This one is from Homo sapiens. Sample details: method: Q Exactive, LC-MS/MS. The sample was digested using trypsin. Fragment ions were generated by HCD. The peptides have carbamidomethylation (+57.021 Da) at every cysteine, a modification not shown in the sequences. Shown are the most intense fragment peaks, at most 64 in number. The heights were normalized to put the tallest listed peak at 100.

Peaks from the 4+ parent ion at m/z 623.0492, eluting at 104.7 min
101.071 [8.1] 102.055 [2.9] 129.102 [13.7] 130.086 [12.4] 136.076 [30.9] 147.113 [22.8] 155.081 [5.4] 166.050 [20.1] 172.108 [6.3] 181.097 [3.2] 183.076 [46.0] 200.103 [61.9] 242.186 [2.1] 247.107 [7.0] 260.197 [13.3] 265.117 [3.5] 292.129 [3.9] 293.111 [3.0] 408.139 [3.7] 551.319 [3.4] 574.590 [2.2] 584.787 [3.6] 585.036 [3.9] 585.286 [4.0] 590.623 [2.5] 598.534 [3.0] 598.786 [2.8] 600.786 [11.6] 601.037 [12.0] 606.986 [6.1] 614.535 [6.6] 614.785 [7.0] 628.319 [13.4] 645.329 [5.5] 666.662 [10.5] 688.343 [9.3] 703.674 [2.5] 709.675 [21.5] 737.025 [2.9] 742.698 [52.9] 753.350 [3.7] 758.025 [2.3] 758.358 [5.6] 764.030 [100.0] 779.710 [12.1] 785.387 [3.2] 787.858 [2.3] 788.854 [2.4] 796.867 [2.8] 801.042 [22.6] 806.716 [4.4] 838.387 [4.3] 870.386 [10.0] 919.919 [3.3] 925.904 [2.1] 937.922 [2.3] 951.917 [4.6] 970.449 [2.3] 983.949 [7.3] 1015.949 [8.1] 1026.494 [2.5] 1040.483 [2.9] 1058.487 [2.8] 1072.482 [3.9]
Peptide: AQYEDIANRSRAEAESM(ox)YQIK (0.99)
Mods: oxidation on M17; Chemical formula: C104H165N31O38S; Mass error: +1.0 ppm; Share of listed intensity explained: 60%; Protein: Keratin, type II cytoskeletal 8 (KRT8, P05787); Organism: Homo sapiens; Neutral mass: 2488.168 Da; Order taken from the database: A7-A12, E13-E15, S16-M17, Y18-Q19
Fragment ions: y(19)^3 at 764.030 | b(2) at 200.103 | b(2)-NH3 at 183.076 | imm Y at 136.076 | y(1) at 147.113 | y(18)^3 at 709.675 | y(1)-H2O at 129.102 | y(16)^3 at 628.319 | y(2) at 260.197 | y(1)-NH3 at 130.086 | y(17)^3 at 666.662 | b(12)^2 at 688.343 | imm Q at 101.071 | a(2) at 172.108 | y(20)^3 at 806.716 | internal QY at 292.129 | internal YED at 408.139 | internal YE-CO at 265.117 | y(4) at 551.319 | y(6) at 785.387 | internal YE at 293.111 | imm E at 102.055 | y(15)^3 at 590.623 | y(2)-H2O at 242.186